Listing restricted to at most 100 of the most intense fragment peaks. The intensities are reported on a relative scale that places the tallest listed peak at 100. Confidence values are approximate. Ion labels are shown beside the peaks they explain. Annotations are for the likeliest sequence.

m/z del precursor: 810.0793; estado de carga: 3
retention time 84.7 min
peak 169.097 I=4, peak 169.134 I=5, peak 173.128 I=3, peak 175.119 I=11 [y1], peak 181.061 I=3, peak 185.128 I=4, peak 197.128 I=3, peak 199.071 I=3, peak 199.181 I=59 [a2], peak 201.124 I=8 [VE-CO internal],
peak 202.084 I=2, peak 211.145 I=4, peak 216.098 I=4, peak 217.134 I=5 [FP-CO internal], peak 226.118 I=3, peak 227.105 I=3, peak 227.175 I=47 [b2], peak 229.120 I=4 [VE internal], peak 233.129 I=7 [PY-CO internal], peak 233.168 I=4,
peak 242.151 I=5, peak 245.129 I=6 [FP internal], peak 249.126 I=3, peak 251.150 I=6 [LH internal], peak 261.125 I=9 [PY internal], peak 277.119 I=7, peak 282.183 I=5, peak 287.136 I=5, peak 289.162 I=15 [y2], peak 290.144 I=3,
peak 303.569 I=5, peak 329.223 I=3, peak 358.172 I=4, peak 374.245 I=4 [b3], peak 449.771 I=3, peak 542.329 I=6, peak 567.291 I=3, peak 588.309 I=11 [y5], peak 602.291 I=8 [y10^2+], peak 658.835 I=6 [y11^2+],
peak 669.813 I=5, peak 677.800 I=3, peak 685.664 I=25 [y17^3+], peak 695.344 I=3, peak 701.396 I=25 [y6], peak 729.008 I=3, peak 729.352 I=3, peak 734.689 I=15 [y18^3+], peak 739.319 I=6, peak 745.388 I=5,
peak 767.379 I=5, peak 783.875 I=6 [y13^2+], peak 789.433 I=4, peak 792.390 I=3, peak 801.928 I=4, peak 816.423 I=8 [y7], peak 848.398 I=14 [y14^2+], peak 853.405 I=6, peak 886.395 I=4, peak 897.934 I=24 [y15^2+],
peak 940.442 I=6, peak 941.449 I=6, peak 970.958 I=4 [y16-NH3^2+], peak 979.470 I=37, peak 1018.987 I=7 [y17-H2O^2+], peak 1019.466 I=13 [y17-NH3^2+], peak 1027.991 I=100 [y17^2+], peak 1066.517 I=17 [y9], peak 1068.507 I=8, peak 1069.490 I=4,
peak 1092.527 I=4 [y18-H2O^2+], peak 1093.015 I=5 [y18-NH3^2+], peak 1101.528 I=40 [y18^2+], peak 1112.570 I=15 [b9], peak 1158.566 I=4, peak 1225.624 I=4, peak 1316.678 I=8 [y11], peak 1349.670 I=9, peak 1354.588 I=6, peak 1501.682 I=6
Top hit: LIFPYVELDLHSYDLGIENR with a sodium ion in place of a proton (+21.982 Da); the site is not settled (prob. 90%)
Protein: Isocitrate dehydrogenase [NADP] cytoplasmic (IDH1, Q9XSG3)
Residues: 30-49
Organism: Bos taurus
Observed mass: 2427.216 Da

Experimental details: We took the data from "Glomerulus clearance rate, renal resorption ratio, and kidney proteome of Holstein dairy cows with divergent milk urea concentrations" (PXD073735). The sample derives from Bos taurus. Sample details: strain: German Holstein; material: kidney cortex and medulla; medium: total mixed ration, 15% crude protein. Digestion protease: trypsin. What were the spectra measured on? Q Exactive HF.